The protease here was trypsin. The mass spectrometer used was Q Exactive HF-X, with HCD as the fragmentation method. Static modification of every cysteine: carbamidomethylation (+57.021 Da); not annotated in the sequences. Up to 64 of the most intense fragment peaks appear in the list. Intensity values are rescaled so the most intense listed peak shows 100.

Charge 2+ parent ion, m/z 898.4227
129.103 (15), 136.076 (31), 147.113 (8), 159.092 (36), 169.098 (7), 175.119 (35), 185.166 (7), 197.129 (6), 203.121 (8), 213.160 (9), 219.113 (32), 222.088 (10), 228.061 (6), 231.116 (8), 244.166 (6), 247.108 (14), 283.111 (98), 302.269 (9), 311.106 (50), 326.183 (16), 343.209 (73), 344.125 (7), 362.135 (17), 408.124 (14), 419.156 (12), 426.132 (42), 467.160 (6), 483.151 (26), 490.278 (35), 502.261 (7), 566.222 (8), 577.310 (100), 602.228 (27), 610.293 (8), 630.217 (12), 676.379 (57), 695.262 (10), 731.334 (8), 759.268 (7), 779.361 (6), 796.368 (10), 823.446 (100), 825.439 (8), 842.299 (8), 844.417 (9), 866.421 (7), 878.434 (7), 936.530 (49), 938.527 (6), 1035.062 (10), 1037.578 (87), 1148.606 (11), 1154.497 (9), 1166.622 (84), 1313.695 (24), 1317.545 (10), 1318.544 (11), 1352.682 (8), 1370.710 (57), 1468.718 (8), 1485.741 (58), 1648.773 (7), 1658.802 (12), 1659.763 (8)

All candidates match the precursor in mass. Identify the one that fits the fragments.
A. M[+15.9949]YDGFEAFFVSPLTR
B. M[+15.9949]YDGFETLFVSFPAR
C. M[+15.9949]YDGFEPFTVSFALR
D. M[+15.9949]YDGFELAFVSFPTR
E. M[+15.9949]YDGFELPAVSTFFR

Answer: B

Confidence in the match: 99%
Annotated peaks:
ion	m/z
imm. Y	136.076
internal PA	169.098
y1+	175.119
b2-CH4SO+	247.108
a2+	283.111
b2+	311.106
y3-NH3+	326.183
y3+	343.209
b3-CH4SO+	362.135
b3-H2O+	408.124
b4-CH4SO+	419.156
b3+	426.132
b4+	483.151
y4+	490.278
b5-CH4SO+	566.222
y5+	577.310
a5+	602.228
b5+	630.217
y6+	676.379
b6-CH4SO+	695.262
b6+	759.268
y7+	823.446
b7-H2O+	842.299
parent-CH4SO++	866.421
y8+	936.530
y9+	1037.578
y10-H2O+	1148.606
y10+	1166.622
y11+	1313.695
y12+	1370.710
y13-NH3+	1468.718
y13+	1485.741